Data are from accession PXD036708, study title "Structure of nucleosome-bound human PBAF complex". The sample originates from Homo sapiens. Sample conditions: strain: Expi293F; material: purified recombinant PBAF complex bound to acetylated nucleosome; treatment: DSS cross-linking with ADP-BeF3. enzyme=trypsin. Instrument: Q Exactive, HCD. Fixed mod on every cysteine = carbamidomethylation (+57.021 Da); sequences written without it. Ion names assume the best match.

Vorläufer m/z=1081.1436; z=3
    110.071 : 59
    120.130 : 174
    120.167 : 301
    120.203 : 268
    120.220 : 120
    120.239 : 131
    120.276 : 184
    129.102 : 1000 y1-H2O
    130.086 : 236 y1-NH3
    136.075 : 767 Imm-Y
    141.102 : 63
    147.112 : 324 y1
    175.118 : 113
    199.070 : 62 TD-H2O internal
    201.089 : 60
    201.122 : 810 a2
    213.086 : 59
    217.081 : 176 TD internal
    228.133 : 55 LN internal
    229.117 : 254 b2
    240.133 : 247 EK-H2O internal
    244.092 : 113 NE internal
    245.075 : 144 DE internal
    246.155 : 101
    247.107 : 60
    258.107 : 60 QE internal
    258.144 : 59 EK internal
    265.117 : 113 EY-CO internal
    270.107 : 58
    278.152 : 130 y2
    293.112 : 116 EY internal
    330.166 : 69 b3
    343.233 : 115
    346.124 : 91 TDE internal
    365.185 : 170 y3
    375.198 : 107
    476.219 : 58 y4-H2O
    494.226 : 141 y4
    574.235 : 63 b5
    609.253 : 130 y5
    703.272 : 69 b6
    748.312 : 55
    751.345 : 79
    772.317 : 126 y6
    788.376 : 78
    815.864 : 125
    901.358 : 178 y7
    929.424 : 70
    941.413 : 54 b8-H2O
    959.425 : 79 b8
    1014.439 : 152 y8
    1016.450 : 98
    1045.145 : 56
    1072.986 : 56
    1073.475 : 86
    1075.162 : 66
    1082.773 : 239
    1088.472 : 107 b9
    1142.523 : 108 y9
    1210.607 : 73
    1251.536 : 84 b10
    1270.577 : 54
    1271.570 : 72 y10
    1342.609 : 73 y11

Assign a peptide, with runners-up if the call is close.
DLTDEEKQEYLNEYEAEKIEYN(deam)ESMK, 99%

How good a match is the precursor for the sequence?
The calculated value is m/z 1081.1466, and the resulting error is -2.8 ppm.

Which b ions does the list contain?
b2, b3, b5, b6, b8, b9 and b10.

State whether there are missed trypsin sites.
2: after K7 and K18.